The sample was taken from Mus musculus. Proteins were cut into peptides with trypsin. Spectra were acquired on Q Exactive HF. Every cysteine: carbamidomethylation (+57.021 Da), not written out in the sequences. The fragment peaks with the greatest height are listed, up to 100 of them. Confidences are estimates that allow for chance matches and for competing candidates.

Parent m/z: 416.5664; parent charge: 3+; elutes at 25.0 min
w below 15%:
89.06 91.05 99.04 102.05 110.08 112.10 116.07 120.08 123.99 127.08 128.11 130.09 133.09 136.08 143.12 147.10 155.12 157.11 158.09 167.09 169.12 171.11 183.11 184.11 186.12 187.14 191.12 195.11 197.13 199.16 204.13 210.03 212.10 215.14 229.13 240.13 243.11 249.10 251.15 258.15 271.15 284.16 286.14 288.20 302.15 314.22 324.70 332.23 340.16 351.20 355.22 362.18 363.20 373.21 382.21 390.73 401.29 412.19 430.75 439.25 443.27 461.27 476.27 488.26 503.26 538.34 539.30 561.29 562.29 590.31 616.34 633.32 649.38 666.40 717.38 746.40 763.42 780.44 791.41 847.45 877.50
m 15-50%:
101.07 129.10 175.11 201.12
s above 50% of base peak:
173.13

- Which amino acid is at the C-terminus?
  K, lysine.

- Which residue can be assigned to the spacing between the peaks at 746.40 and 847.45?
  Observed 101.05, residue mass 101.05, matched to threonine (T).

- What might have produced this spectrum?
  TVTVTLGDEKGK 0.99

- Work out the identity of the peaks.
  102.05 immonium E
130.09 y1-NH3
173.13 a2
186.12 y2-H2O
201.12 b2
204.13 y2
284.16 b3-H2O
286.14 int. LGD
314.22 y3-H2O
332.23 y3
461.27 y4
633.32 y6
746.40 y7
847.45 y8

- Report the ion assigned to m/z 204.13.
  The peak at m/z 204.13 is y2: the last 2 residues (GK), charge 1+.

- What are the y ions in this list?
  y2, y3, y4, y6, y7 and y8.

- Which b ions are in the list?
  b2.